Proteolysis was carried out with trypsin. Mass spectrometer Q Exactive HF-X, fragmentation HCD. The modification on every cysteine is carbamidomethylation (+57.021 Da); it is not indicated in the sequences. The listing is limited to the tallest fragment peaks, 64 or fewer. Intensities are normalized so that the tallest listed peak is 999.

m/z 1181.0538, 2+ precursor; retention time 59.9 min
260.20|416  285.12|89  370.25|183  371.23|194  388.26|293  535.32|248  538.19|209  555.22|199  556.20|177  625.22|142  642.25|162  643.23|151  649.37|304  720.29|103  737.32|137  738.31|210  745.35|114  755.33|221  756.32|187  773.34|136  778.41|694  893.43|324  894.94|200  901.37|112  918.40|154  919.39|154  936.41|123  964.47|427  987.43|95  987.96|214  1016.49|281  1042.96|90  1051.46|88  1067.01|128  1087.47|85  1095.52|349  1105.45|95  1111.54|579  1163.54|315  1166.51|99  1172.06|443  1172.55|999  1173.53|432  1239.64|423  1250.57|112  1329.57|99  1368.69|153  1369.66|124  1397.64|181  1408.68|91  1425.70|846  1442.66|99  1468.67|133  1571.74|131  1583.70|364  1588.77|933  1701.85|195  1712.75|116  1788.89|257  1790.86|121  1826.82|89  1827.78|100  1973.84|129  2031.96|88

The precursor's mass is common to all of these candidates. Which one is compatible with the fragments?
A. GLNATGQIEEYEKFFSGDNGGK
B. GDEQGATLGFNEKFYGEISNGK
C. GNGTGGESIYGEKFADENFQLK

(C)

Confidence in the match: high
Matched peaks:
  260.20 y2+
  370.25 y3-H2O+
  371.23 y3-NH3+
  388.26 y3+
  535.32 y4+
  555.22 b7-H2O+
  556.20 b7-NH3+
  642.25 b8-H2O+
  643.23 b8-NH3+
  649.37 y5+
  745.35 a9+
  755.33 b9-H2O+
  756.32 b9-NH3+
  773.34 b9+
  778.41 y6+
  893.43 y7+
  894.94 y15++
  918.40 b10-H2O+
  936.41 b10+
  964.47 y8+
  987.43 b19++
  1016.49 y18++
  1042.96 b20-NH3++
  1051.46 b20++
  1067.01 y19++
  1095.52 y20++
  1105.45 b12-NH3+
  1111.54 y9+
  1172.55 parent-NH3++
  1239.64 y10+
  1250.57 b13+
  1368.69 y11+
  1397.64 b14+
  1408.68 y12-NH3+
  1425.70 y12+
  1468.67 b15+
  1571.74 y13-NH3+
  1583.70 b16+
  1588.77 y13+
  1701.85 y14+
  1712.75 b17+
  1788.89 y15+
  1973.84 b19+
  2031.96 y18+